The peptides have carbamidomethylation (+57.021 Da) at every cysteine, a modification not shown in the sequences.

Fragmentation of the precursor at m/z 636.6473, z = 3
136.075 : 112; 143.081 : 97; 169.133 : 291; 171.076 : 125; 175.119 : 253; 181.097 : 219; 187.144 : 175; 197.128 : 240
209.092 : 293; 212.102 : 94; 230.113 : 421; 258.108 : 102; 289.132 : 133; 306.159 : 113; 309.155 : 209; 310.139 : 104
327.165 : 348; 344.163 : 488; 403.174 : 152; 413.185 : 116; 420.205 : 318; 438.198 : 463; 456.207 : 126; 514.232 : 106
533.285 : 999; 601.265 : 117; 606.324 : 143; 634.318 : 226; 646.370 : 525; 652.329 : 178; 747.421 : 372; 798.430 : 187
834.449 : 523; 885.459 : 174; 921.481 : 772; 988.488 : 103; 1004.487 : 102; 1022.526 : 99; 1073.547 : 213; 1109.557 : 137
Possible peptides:
1) EPTQPVM[Oxidation]STSSTILNMR [0.99]
PTMs: oxidation on M7
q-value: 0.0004
Measured neutral mass: 1906.920 Da
Stretches of unproven order: E1-Q4, P5-V6
What each peak is: 175.119: y(1), 306.159: y(2), 420.205: y(3), 533.285: y(4), 646.370: y(5), 747.421: y(6), 834.449: y(7), 921.481: y(8), 1022.526: y(9), 1109.557: y(10), 456.207: b(4), 652.329: b(6), 289.132: y(2)-NH3, 403.174: y(3)-NH3, 209.092: b(2)-H2O, 310.139: b(3)-H2O, 438.198: b(4)-H2O, 634.318: b(6)-H2O, 169.133: internal PV-CO, 197.128: internal PV, 212.102: internal TQ-H2O, 230.113: internal TQ, 309.155: internal PTQ-H2O, 327.165: internal PTQ, 344.163: internal PVM[Oxidation]

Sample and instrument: The protein sample was treated with trypsin for digestion. Recorded on Orbitrap Fusion.